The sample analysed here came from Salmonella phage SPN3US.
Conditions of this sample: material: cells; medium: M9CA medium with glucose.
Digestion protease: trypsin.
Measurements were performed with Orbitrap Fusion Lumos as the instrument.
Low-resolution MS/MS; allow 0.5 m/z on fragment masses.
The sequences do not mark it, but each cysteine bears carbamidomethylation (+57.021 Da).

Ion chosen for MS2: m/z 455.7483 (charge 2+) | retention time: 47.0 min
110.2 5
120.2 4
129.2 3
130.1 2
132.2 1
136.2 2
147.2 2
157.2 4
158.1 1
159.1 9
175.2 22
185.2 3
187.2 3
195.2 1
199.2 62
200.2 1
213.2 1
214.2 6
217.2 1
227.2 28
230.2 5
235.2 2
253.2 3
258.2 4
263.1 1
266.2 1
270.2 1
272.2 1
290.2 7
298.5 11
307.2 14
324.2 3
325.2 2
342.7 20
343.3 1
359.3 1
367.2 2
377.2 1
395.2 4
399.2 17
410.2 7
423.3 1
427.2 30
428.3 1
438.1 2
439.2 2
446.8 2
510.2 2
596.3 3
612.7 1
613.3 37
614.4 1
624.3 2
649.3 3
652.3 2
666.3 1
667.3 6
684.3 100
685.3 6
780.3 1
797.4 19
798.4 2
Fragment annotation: 175.2 y1 +R, 290.2 y2 +D, 427.2 y3 +H, 613.3 y4 +W, 307.2 y4++, 684.3 y5 +A, 342.7 y5++, 797.4 y6 +L, 399.2 y6++, 227.2 b2 +LL, 157.2 y1-H2O, 410.2 y3-NH3, 596.3 y4-NH3, 667.3 y5-NH3, 199.2 a2, 446.8 p-H2O++, 110.2 H immonium, 159.1 W immonium, 428.3 y3 iso1, 614.4 y4 iso1, 685.3 y5 iso1, 798.4 y6 iso1
Candidates: {"LLAWHDR": "99%"}
PTMs: none
Chemical formula: C42H63N13O10
Monoisotopic mass: 909.4821 Da
Precursor mass error: -0.0 ppm
Share of listed intensity explained: 81%
Bond coverage: 6 of 6
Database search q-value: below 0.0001
Observed mass: 909.482 Da
Order taken from the database: none